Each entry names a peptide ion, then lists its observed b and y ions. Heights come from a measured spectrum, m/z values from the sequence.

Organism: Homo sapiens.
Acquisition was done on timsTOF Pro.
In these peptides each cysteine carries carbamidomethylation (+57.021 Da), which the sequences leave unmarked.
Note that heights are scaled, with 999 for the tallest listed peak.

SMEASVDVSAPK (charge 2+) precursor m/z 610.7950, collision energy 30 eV
315.203 652 y3
419.159 908 b4
616.330 380 y6
715.398 999 y7
873.468 570 y9
1002.510 570 y10

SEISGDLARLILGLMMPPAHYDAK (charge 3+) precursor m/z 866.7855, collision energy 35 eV
218.150 421 y2
330.166 455 b3
449.725 616 y8++
496.240 436 y4
515.245 450 y9++
578.322 360 b11++
580.765 507 y10++
633.299 365 y5
634.864 455 b12++
637.307 175 y11++
663.375 450 b13++
704.336 341 y6
719.917 402 b14++
722.360 563 y13++
773.368 398 b8
785.437 999 b15++
801.389 275 y7
898.442 431 y8
929.469 246 b9
1029.482 180 y9
1042.553 388 b10
1052.058 426 b20++
1091.579 256 y20++
1133.590 151 b21++
1191.103 237 b22++
1273.607 379 y11
1325.742 43 b13
1438.826 223 b14

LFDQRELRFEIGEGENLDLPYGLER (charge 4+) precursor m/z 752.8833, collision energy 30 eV
367.695 999 y6++
417.246 390 y3
424.237 299 y7++
474.267 326 y4
538.293 458 y9++
637.330 697 y5
667.846 478 b10++
724.388 187 b11++
734.383 569 y6
752.868 501 y13++
752.899 386 b12++
789.389 310 b6
817.420 231 b13++
845.931 279 b14++
847.467 283 y7
910.452 302 b15++
962.494 151 y8
967.474 247 b16++
1081.529 398 b18++

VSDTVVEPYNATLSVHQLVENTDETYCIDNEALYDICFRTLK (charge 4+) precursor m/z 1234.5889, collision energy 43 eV
361.245 166 y3
403.182 452 b4
502.251 999 b5
601.319 220 b6
664.414 358 y5
730.362 703 b7
990.478 314 b9
1321.135 282 b24++
1399.740 175 y11

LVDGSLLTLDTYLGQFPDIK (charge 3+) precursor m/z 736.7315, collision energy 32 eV
472.240 691 b5
472.277 606 y4
540.790 606 y9++
585.324 670 b6
619.345 425 y5
698.408 659 b7
747.404 563 y6
804.425 967 y7
917.509 872 y8
941.004 298 y17++
1027.567 999 b10
1080.572 723 y9
1128.615 648 b11
1181.620 510 y10

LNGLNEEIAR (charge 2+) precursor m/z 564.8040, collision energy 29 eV
228.134 350 b2
246.156 999 y2
285.156 430 b3
359.240 438 y3
488.283 350 y4
617.325 237 y5
731.368 670 y6
844.452 289 y7
901.474 342 y8
1015.517 364 y9

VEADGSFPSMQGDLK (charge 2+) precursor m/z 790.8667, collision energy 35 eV
229.118 729 b2
375.224 535 y3
559.236 494 b6
691.344 276 y6
706.304 470 b7
778.376 135 y7
875.429 999 y8
1022.498 347 y9
1352.615 394 y13

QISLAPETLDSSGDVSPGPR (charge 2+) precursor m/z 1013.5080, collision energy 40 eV
242.150 999 b2
329.193 652 y3
426.246 374 y4
442.266 625 b4
513.278 634 y5
513.303 903 b5
958.459 912 y10
1513.713 487 y15

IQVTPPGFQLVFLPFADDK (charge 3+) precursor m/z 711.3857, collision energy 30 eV
242.150 545 b2
341.218 999 b3
377.167 475 y3
442.266 964 b4
448.204 775 y4
539.319 307 b5
582.819 642 y10++
595.272 684 y5
636.372 726 b6
692.325 587 y6
693.393 636 b7
805.409 657 y7
840.461 629 b8
845.946 692 y15++
896.469 873 y16++
952.477 405 y8
968.520 496 b9
1051.546 985 y9
1164.630 426 y10